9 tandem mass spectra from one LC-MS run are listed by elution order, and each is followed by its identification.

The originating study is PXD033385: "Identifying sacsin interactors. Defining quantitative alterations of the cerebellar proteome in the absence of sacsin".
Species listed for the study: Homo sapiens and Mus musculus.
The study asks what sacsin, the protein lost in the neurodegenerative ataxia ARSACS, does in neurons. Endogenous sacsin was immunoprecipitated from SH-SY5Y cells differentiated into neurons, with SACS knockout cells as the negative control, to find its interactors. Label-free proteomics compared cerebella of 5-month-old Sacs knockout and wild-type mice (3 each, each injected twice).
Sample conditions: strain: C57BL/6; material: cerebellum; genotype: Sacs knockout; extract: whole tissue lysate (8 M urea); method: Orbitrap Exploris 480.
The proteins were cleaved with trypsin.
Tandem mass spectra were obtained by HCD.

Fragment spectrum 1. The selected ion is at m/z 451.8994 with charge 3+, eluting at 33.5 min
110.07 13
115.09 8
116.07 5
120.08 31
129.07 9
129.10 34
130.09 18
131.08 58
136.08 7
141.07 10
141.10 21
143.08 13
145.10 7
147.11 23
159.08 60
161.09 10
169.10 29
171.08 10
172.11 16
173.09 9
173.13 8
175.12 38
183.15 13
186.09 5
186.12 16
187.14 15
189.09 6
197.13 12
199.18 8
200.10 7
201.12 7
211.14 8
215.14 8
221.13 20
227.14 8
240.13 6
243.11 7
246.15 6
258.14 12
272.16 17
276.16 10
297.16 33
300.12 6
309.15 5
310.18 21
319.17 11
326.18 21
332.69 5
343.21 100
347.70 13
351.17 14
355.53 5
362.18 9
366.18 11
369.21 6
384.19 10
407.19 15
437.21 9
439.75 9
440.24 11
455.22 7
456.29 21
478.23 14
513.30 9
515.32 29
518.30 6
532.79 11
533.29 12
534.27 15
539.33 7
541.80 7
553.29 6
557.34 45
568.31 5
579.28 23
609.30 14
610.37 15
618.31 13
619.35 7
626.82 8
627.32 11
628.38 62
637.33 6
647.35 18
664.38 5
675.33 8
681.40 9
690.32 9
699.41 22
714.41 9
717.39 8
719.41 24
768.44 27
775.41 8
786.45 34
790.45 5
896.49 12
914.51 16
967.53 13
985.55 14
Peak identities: y(1) +K = 147.11; y(2) +E = 276.16; y(3) +M = 407.19; y(4) +A = 478.23; y(5) +T = 579.28; y(9)^2 = 553.29; y(10)^2 +F = 626.82; b(4) = 534.27; b(5) +L = 647.35; b(6) +Q = 775.41; y(1)-18 = 129.10; y(1)-17 = 130.09; y(2)-18 = 258.14; y(6)-17 = 690.32; y(10)-17^2 = 618.31; a(2) = 221.13; immonium F = 120.08; y(10)^2 iso1 = 627.32
Sequence: TFRELQTAMEK 0.99
Mods: none
Chemical formula: C58H96N16O19S
Theoretical neutral mass: 1352.6758 Da
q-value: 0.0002
Measured neutral mass: 1352.676 Da
Looks chimeric with: SALPAQSAATLPAR [z=3] - b(2) = 159.08; y(1) = 175.12; y(2) = 246.15; b(3) = 272.16; y(3) = 343.21; b(4) = 369.21; y(4) = 456.29; y(5) = 557.34; b(6) = 568.31; y(6) = 628.38; y(7) = 699.41; y(8) = 786.45; y(9) = 914.51; y(10) = 985.55

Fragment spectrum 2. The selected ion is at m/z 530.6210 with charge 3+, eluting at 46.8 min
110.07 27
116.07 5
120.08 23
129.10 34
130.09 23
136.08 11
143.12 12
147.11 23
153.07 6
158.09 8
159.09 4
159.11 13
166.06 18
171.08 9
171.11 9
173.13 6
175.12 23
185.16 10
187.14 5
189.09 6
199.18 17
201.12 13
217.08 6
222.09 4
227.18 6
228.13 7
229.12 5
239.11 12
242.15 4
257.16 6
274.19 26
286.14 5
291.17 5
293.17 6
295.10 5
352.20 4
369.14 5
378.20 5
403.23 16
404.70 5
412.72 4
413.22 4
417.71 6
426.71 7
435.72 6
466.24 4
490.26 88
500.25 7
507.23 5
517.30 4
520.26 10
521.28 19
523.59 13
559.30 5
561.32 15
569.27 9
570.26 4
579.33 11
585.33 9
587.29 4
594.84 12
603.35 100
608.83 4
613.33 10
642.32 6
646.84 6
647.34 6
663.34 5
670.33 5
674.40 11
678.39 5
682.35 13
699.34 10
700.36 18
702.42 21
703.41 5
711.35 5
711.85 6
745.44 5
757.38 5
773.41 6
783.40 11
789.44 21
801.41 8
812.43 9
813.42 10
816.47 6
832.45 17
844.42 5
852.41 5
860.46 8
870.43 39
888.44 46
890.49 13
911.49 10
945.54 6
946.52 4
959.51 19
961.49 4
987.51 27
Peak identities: y(1) +R = 175.12; y(2) +V = 274.19; y(3) +E = 403.23; y(4) +S = 490.26; y(5) +L = 603.35; y(6) +V = 702.42; y(7) +S = 789.44; y(8) +T = 890.49; b(2) +LD = 229.12; b(4) +RD = 500.25; b(5) +L = 613.33; b(6) +S = 700.36; b(7) +T = 801.41; b(8) +S = 888.44; b(9) +V = 987.51; y(1)-17 = 158.09; y(2)-17 = 257.16; y(5)-18 = 585.33; y(5)-18^2 = 293.17; y(9)-18 = 959.51; b(6)-18 = 682.35; b(7)-18 = 783.40; b(8)-18 = 870.43; b(8)-18^2 = 435.72; a(2) = 201.12; a(7) = 773.41; internal ST-18 = 171.08; internal ST = 189.09; internal SE = 217.08
Sequence: LDRDLSTSVLSEVR 0.99
Mods: none
Chemical formula: C66H116N20O25
Theoretical neutral mass: 1588.8420 Da
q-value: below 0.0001
Measured neutral mass: 1588.841 Da

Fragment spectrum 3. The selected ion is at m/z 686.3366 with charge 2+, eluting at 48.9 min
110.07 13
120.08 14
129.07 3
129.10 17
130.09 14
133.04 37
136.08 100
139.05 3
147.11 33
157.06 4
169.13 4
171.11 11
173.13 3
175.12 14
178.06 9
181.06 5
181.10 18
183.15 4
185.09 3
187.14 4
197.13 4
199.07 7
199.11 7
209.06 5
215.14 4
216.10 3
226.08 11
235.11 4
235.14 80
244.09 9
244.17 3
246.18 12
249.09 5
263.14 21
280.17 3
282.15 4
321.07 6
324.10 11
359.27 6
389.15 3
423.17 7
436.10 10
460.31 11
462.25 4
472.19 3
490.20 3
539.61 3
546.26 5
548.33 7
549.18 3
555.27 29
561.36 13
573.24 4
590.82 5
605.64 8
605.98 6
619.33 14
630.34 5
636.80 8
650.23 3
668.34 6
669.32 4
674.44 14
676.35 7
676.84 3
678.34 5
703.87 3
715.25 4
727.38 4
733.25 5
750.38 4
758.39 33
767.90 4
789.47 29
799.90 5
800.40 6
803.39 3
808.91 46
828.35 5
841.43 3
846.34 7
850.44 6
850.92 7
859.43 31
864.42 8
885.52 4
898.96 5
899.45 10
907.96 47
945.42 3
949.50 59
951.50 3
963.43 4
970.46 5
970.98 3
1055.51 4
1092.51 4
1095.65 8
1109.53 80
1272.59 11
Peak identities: y(1) +K = 147.11; y(2) +V = 246.18; y(3) +L = 359.27; y(4) +T = 460.31; y(5) +T = 561.36; y(6) +L = 674.44; y(7) +D = 789.47; y(8) +C[+57.0215] = 949.50; y(9) +C[+57.0215] = 1109.53; y(9)^2 = 555.27; y(10) +Y = 1272.59; y(10)^2 = 636.80; b(2) +VY = 263.14; b(3) +C[+57.0215] = 423.17; y(1)-18 = 129.10; y(1)-17 = 130.09; y(9)-17 = 1092.51; y(9)-18^2 = 546.26; a(2) = 235.14; internal LT-28 = 187.14; internal LT-18 = 197.13; internal LT = 215.14; internal C[+57.0215]C[+57.0215] = 321.07; internal YC[+57.0215] = 324.10; internal C[+57.0215]DL = 389.15; internal C[+57.0215]C[+57.0215]D = 436.10; internal C[+57.0215]DLT = 490.20; internal C[+57.0215]C[+57.0215]DL = 549.18; immonium C(cam) = 133.04; immonium Y = 136.08
Sequence: VYC[+57.0215]C[+57.0215]DLTTLVK 0.99
Mods: carbamidomethylation on C3 and carbamidomethylation on C4
Chemical formula: C59H98N14O19S2
Theoretical neutral mass: 1370.6574 Da
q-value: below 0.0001
Measured neutral mass: 1370.659 Da

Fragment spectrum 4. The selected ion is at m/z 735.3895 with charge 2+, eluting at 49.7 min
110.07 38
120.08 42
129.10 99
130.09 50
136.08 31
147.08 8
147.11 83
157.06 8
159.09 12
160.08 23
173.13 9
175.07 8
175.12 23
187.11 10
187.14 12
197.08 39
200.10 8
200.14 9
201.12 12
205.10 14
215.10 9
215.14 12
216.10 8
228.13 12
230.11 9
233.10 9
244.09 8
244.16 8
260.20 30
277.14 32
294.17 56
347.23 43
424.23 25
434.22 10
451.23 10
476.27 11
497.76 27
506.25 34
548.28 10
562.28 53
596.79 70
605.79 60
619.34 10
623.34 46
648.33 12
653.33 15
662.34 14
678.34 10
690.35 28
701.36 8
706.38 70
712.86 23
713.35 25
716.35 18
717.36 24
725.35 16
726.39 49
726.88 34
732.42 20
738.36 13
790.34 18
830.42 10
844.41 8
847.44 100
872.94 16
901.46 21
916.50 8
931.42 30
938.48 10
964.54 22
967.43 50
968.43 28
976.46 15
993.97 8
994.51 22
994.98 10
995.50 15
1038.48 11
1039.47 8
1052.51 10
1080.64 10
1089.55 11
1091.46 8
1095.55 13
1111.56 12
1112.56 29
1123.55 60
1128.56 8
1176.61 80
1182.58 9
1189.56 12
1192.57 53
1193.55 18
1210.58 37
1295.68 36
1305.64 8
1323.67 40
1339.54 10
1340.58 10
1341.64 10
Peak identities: y(1) +K = 147.11; y(2) +L = 260.20; y(3) +S = 347.23; y(4) +E = 476.27; y(5) +F = 623.34; y(6) +D = 738.36; y(8) +LL = 964.54; y(10) +PD = 1176.61; b(2) +HR = 294.17; b(4) +PD = 506.25; b(5) +L = 619.34; b(6) +L = 732.42; b(7) +D = 847.44; b(7)^2 = 424.23; b(8) +F = 994.51; b(8)^2 = 497.76; b(9) +E = 1123.55; b(9)^2 = 562.28; b(10) +S = 1210.58; b(10)^2 = 605.79; b(11) +L = 1323.67; b(11)^2 = 662.34; y(1)-18 = 129.10; y(1)-17 = 130.09; b(2)-17 = 277.14; b(7)-17 = 830.42; b(10)-18 = 1192.57; b(10)-17 = 1193.55; b(10)-18^2 = 596.79; b(11)-18 = 1305.64; b(11)-18^2 = 653.33; a(9) = 1095.55; a(11) = 1295.68; p-18^2 = 726.39; p-17^2 = 726.88; internal SL-28 = 173.13; internal SL = 201.12; immonium H = 110.07; immonium F = 120.08
Sequence: HRPDLLDFESLK 0.99
Mods: none
Chemical formula: C66H104N18O20
Theoretical neutral mass: 1468.7674 Da
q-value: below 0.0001
Measured neutral mass: 1468.764 Da

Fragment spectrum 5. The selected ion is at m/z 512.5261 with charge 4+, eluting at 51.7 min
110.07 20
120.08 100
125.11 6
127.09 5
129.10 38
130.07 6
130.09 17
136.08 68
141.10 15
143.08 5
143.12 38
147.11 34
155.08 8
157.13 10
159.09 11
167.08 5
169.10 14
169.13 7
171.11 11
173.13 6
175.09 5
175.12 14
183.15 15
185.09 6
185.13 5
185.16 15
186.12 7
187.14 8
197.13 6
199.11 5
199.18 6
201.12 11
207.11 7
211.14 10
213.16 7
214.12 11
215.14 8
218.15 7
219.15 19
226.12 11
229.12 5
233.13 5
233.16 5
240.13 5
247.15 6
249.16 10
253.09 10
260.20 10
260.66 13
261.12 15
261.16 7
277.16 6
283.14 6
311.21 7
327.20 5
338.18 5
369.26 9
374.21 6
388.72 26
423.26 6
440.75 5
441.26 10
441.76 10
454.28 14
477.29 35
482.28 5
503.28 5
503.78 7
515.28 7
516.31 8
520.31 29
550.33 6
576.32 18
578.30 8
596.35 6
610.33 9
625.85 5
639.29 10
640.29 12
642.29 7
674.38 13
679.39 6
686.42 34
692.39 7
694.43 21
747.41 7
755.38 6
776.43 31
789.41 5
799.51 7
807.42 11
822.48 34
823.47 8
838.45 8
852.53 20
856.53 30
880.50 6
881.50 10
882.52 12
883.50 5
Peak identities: y(1) +K = 147.11; y(2) +I = 260.20; y(3) +Y = 423.26; y(4) +P = 520.31; y(4)^2 = 260.66; y(6) +AT = 692.39; y(7) +D = 807.42; b(2) +VI = 213.16; b(3) +R = 369.26; b(6) +PLD = 694.43; b(7) +Q = 822.48; b(9)^2 +PS = 503.78; y(1)-18 = 129.10; y(1)-17 = 130.09; y(6)-18 = 674.38; y(6)-17^2 = 338.18; y(7)-18 = 789.41; b(14)-18^2 = 755.38; a(2) = 185.16; internal PYI = 374.21; immonium F = 120.08; immonium Y = 136.08
Sequence: VIRPLDQPSSFDATPYIK 0.99
Mods: none
Chemical formula: C94H147N23O28
Theoretical neutral mass: 2046.0786 Da
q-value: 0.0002
Measured neutral mass: 2046.075 Da

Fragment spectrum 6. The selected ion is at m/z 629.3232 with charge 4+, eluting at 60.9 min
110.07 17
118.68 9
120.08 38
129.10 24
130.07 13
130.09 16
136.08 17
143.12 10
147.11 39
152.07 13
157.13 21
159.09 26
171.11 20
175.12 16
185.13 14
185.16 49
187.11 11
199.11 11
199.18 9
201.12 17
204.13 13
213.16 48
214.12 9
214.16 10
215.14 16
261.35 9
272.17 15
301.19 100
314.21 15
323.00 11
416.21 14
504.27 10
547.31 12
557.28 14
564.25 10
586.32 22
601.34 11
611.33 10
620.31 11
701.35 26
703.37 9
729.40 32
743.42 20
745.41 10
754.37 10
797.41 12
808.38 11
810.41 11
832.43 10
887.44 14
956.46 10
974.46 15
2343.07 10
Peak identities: y(1) +K = 147.11; y(2) +G = 204.13; y(3) +P = 301.19; y(4) +D = 416.21; y(6) +GL = 586.32; y(7) +D = 701.35; y(9) +SW = 974.46; b(2) +VL = 213.16; b(3) +T = 314.21; y(1)-18 = 129.10; y(1)-17 = 130.09; y(2)-17 = 187.11; a(2) = 185.16; internal GL-28 = 143.12; internal GL = 171.11; internal TP = 199.11; internal SI = 201.12; internal LT = 215.14; immonium W = 159.09
Sequence: VLTPTQVM[+15.9949]NRPSSISWDGLDPGK 0.90
Mods: oxidation on M8
Chemical formula: C109H176N30O36S
Theoretical neutral mass: 2513.2584 Da
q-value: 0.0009
Measured neutral mass: 2513.264 Da

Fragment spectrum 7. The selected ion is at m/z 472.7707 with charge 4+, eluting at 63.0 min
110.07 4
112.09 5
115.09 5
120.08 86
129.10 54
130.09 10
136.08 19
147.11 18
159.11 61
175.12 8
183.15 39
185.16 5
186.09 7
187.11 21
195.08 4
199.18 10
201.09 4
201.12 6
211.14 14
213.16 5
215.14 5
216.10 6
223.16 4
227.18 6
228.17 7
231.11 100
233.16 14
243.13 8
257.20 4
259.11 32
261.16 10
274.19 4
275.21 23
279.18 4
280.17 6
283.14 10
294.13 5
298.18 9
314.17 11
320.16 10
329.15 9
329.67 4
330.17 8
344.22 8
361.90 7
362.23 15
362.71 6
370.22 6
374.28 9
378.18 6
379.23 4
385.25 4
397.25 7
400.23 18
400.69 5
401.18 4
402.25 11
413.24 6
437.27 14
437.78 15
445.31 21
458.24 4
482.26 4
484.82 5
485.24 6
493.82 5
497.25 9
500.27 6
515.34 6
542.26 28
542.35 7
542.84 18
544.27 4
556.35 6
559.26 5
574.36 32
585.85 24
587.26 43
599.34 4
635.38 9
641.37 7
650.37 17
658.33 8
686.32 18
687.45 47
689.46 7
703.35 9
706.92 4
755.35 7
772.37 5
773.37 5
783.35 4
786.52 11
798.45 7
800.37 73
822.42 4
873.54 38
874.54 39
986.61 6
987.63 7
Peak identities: y(1) +R = 175.12; y(2) +V = 274.19; y(3) +Q = 402.25; y(4) +L = 515.34; y(8)^2 = 484.82; y(10)^2 +SD = 585.85; y(11)^2 +E = 650.37; y(12)^2 +I = 706.92; b(2) +FL = 261.16; y(11)-18^2 = 641.37; b(4)-18 = 458.24; a(2) = 233.16; immonium R-17 = 112.09; immonium F = 120.08
Sequence: FLSQIESDRLALLQVR 0.90
Mods: none
Chemical formula: C84H142N24O25
Theoretical neutral mass: 1887.0578 Da
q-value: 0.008
Measured neutral mass: 1887.054 Da

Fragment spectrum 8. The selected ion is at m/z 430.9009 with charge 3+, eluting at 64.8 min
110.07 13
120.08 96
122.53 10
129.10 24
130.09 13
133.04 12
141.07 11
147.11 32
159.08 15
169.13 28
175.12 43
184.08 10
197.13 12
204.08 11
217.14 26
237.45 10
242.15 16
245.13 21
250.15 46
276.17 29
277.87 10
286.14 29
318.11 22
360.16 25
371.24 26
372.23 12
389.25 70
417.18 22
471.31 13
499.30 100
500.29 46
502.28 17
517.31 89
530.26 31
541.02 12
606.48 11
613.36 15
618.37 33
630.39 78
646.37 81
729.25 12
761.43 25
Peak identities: y(1) +R = 175.12; y(2) +T = 276.17; y(3) +L = 389.25; y(4) +Q = 517.31; y(5) +L = 630.39; y(6) +M = 761.43; b(2) +LM = 245.13; b(3) +D = 360.16; b(5) +AV = 530.26; y(3)-18 = 371.24; y(3)-17 = 372.23; y(4)-18 = 499.30; y(4)-18^2 = 250.15; y(5)-17 = 613.36; a(2) = 217.14; internal LQ = 242.15; internal DAV = 286.14; internal MDA = 318.11; internal MDAV = 417.18
Sequence: LMDAVMLQLTR 0.99
Mods: none
Chemical formula: C55H99N15O16S2
Theoretical neutral mass: 1289.6836 Da
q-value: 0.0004
Measured neutral mass: 1289.681 Da

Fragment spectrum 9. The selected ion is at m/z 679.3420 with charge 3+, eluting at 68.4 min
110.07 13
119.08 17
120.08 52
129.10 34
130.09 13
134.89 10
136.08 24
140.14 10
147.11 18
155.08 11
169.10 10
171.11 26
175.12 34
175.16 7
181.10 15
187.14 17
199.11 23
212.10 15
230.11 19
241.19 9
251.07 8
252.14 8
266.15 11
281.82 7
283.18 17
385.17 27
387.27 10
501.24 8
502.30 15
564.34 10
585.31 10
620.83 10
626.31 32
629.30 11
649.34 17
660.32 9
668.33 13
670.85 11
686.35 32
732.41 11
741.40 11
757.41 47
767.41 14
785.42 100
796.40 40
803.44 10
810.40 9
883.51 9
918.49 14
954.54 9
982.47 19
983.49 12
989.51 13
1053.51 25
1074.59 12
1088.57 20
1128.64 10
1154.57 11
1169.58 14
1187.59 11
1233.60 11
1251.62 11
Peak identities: y(1) +R = 175.12; y(3) +LV = 387.27; y(4) +D = 502.30; y(5) +M[+15.9949] = 649.34; y(6) +F = 796.40; y(8) +DA = 982.47; y(9) +A = 1053.51; y(10) +T = 1154.57; y(11) +P = 1251.62; y(11)^2 = 626.31; b(5) = 585.31; b(6) +T = 686.35; b(7) +V = 785.42; b(11) = 1169.58; y(6)-64 = 732.41; y(9)-64 = 989.51; y(11)-18 = 1233.60; b(6)-18 = 668.33; b(7)-18 = 767.41; internal PT-28 = 171.11; internal PT-18 = 181.10; internal PT = 199.11; internal PTAD = 385.17; immonium F = 120.08
Sequence: EGRIETVPTADAFM[+15.9949]DLVR 0.99
Mods: oxidation on M14
Chemical formula: C87H142N24O30S
Theoretical neutral mass: 2035.0044 Da
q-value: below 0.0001
Measured neutral mass: 2035.004 Da